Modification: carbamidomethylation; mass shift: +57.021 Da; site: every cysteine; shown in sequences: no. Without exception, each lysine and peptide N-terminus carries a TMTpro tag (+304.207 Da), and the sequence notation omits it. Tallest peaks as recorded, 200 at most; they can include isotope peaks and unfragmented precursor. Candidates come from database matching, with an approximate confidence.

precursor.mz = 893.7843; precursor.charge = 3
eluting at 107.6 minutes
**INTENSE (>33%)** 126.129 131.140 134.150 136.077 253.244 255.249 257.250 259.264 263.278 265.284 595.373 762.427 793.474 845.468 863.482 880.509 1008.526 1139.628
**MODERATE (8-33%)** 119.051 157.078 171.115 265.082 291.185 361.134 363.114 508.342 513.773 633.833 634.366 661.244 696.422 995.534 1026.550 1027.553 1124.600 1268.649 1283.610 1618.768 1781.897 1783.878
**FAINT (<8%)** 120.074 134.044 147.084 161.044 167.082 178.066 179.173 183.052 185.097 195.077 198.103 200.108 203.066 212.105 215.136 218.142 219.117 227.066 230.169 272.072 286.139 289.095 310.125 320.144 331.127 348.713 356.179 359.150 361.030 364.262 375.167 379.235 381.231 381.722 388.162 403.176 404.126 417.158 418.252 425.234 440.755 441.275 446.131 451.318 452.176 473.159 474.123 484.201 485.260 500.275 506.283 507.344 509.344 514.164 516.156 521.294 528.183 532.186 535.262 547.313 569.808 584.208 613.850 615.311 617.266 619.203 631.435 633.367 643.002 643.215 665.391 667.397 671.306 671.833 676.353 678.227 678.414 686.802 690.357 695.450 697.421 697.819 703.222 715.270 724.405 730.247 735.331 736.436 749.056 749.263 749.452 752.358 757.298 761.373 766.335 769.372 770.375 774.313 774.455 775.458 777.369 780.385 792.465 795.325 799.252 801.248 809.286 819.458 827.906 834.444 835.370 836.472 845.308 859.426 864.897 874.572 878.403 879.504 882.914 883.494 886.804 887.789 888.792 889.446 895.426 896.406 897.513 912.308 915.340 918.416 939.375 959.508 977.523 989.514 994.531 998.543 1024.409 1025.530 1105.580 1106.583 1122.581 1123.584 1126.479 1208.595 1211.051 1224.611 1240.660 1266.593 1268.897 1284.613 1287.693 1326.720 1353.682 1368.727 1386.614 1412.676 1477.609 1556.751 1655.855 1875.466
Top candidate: SELQTYIEQCQDSPTSGK - near certain, 99%
Error: -1.6 ppm
Bonds covered: 16 of 17
Observed mass: 2678.331 Da
Order taken from the database: S1-E2
Fragment annotation: {"451.32": "y1", "508.34": "y2", "595.37": "y3", "696.42": "y4", "348.71": "y4(2+)", "793.47": "y5", "880.51": "y6", "440.76": "y6(2+)", "995.53": "y7", "1283.61": "y9", "521.29": "b2", "634.37": "b3", "762.43": "b4", "863.48": "b5", "1026.55": "b6", "1139.63": "b7", "1268.65": "b8", "1556.75": "b10", "678.41": "y4-H2O", "977.52": "y7-H2O", "1105.58": "y8-H2O", "1266.59": "y9-NH3", "697.82": "y10-NH3(2+)", "845.47": "b5-H2O", "1008.53": "b6-H2O", "1122.58": "b7-NH3", "998.54": "a6", "887.79": "precursor-H2O(3+)", "286.14": "int(SPT)", "331.13": "int(QDS)", "404.13": "int(CQD)", "417.16": "int(QCQ)", "532.19": "int(QCQD)", "136.08": "Y immonium", "126.13": "tag reporter", "131.14": "tag reporter", "134.15": "tag reporter", "509.34": "y2 M+1", "697.42": "y4 M+1", "1027.55": "b6 M+1", "1106.58": "y8-H2O M+1", "1123.58": "b7-NH3 M+1", "1284.61": "y9 M+1"}

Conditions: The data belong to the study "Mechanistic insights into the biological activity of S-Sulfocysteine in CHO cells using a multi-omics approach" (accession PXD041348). The material is from Cricetulus griseus. Experimental condition: run type: fraction series; strain: CHO-K1 GS; material: cells; extract: tryptic peptides, high pH reversed-phase fraction; fraction: fraction 2. The sample was digested using trypsin. Instrument: timsTOF Pro.